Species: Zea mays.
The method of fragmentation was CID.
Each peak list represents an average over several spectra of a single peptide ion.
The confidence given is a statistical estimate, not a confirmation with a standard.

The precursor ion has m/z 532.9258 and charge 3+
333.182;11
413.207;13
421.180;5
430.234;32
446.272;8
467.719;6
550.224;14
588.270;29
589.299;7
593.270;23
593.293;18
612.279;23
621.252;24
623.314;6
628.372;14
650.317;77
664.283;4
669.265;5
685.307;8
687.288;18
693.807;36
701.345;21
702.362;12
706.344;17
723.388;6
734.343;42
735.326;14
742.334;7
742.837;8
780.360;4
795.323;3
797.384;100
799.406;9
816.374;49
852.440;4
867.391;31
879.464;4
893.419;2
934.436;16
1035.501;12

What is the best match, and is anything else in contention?
LPYGMTHFGYPTGR
Estimated probability: 99%
Alternative assignments: none

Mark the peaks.
y3 = 333.182 | b4-H2O = 413.207 | y4 = 430.234 | y8 2+ = 467.719 | internal PYGMT = 550.224 | y5 = 593.293 | y11 2+ = 612.279 | y6 = 650.317 | y12-NH3 2+ = 685.307 | internal PYGMTH = 687.288 | y12 2+ = 693.807 | y13 2+ = 742.334 | y13 2+ 13C = 742.837 | y7-NH3 = 780.360 | y7 = 797.384 | y8 = 934.436 | y9 = 1035.501

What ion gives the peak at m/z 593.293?
m/z 593.293: y5, the last 5 residues (YPTGR), charge 1+.

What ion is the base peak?
The ion y7 gives the peak at m/z 797.384; it corresponds to the last 7 residues (FGYPTGR), charge 1+.

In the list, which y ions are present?
y3, y4, y5, y6, y7, y8, y9, y11, y12 and y13.